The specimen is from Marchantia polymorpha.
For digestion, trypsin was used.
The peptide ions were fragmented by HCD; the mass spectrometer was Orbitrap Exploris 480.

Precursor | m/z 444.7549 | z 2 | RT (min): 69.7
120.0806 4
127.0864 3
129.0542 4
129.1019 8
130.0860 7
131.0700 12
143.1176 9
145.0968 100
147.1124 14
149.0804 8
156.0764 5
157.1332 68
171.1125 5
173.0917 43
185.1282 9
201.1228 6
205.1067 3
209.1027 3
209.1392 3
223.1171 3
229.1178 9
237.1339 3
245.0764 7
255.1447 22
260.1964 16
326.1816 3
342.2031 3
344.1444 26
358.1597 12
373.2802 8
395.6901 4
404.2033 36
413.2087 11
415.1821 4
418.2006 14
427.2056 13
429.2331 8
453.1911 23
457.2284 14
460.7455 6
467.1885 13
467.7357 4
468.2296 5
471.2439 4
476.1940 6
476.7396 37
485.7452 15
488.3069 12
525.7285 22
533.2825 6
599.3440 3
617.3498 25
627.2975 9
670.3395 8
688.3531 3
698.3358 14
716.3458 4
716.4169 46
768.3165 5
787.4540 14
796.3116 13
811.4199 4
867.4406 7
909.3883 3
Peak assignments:
| m/z | ion |
|---|---|
| 147.1124 | y1 |
| 260.1964 | y2 |
| 373.2802 | y3 |
| 488.3069 | y4 |
| 617.3498 | y5 |
| 716.4169 | y6 |
| 787.4540 | y7 |
| 173.0917 | b2 |
| 129.1019 | y1-H2O |
| 130.0860 | y1-NH3 |
| 599.3440 | y5-H2O |
| 145.0968 | a2 |
| 342.2031 | int DLL |
| 344.1444 | int VED |
| 358.1597 | int EDL |
| 415.1821 | int AVED |
| 457.2284 | int VEDL |
| 471.2439 | int EDLL |
Likeliest peptide: TAVEDLLK - 99%
Mods: none | Error: -1.3 ppm | Share of listed intensity explained: 43% | Organism: Marchantia polymorpha